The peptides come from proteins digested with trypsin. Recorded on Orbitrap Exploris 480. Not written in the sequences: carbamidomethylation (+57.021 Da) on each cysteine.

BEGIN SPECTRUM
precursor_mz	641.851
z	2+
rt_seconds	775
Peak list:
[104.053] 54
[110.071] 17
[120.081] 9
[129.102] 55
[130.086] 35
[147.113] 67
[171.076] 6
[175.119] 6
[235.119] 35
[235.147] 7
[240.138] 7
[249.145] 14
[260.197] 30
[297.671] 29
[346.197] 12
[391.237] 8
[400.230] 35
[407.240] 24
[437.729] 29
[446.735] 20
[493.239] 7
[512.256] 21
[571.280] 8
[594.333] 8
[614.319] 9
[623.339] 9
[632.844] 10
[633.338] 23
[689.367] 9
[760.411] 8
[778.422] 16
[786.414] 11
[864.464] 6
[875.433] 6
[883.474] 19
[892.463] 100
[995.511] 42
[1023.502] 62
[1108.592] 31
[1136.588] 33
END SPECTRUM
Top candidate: RGVSPPPSNMLK (very high)
Molecular formula: C55H95N17O16S | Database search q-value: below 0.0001 | Measured neutral mass: 1281.687 Da
Labelled peaks: 892.463 b9; 147.113 y1; 1023.502 b10; 129.102 y1-H2O; 104.053 Imm-M; 995.511 a10; 130.086 y1-NH3; 400.230 b4; 1136.588 b11; 1108.592 y11-H2O; 260.197 y2; 297.671 b6++; 437.729 b9-H2O++; 633.338 prec-NH3++; 512.256 b10++; 446.735 b9++; 883.474 y8; 778.422 b8; 346.197 b7++; 786.414 y7; 632.844 prec-H2O++; 689.367 y6; 760.411 b8-H2O; 391.237 y3; 594.333 b6; 493.239 PPPSN internal; 864.464 a9; 875.433 b9-NH3